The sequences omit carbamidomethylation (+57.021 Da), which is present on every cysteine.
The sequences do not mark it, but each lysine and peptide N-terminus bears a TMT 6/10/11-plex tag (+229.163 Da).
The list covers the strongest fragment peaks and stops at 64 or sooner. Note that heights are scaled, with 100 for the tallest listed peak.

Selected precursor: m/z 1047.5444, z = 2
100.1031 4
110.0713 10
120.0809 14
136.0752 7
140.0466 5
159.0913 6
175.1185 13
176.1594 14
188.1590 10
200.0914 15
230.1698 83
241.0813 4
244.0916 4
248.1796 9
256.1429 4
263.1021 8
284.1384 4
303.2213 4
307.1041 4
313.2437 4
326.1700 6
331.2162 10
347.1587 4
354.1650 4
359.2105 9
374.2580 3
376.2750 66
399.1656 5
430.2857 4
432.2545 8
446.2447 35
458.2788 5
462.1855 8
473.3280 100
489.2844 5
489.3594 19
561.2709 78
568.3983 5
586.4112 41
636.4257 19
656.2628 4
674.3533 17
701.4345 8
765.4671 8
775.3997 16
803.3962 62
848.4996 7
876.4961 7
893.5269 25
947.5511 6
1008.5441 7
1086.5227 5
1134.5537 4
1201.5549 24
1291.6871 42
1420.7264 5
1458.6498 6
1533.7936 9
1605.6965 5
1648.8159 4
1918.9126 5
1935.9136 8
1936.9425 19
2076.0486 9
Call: TDDIEPWDQEFLK
Conf.: high
Chemical formula: C90[13C]8H146N18[15N]2O30; Precursor error: +0.9 ppm; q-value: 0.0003; Protein match: S-phase kinase-associated protein 1 (NEMVEDRAFT_v1g164893, A7S0E4); Observed mass: 2093.074 Da; Order not shown by the fragments: P6-W7
Ion assignments:
100.1031 4 unassigned
110.0713 10 unassigned
120.0809 14 imm(F)
136.0752 7 unassigned
140.0466 5 unassigned
159.0913 6 imm(W)
175.1185 13 unassigned
176.1594 14 unassigned
188.1590 10 unassigned
200.0914 15 unassigned
230.1698 83 cleaved tag
241.0813 4 unassigned
244.0916 4 int. DQ
248.1796 9 unassigned
256.1429 4 int. PW-CO
263.1021 8 unassigned
284.1384 4 int. PW
303.2213 4 a1+
307.1041 4 unassigned
313.2437 4 unassigned
326.1700 6 unassigned
331.2162 10 b1+
347.1587 4 unassigned
354.1650 4 unassigned
359.2105 9 unassigned
374.2580 3 unassigned
376.2750 66 y1+
399.1656 5 int. PWD
430.2857 4 unassigned
432.2545 8 unassigned
446.2447 35 b2+
458.2788 5 unassigned
462.1855 8 unassigned
473.3280 100 unassigned
489.2844 5 unassigned
489.3594 19 y2+
561.2709 78 b3+
568.3983 5 unassigned
586.4112 41 unassigned
636.4257 19 y3+
656.2628 4 int. PWDQE
674.3533 17 b4+
701.4345 8 unassigned
765.4671 8 y4+
775.3997 16 a5+
803.3962 62 b5+
848.4996 7 unassigned
876.4961 7 y5-NH3+
893.5269 25 y5+
947.5511 6 unassigned
1008.5441 7 y6+
1086.5227 5 b7+
1134.5537 4 unassigned
1201.5549 24 b8+
1291.6871 42 y8+
1420.7264 5 y9+
1458.6498 6 b10+
1533.7936 9 y10+
1605.6965 5 unassigned
1648.8159 4 y11+
1918.9126 5 unassigned
1935.9136 8 unassigned
1936.9425 19 unassigned
2076.0486 9 unassigned

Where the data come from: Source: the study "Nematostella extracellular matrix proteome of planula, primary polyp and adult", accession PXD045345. Species of origin: Nematostella vectensis. Recorded for this sample: material: decellularized mesoglea (extracellular matrix). Digestion protease: trypsin. The instrument used was Q Exactive.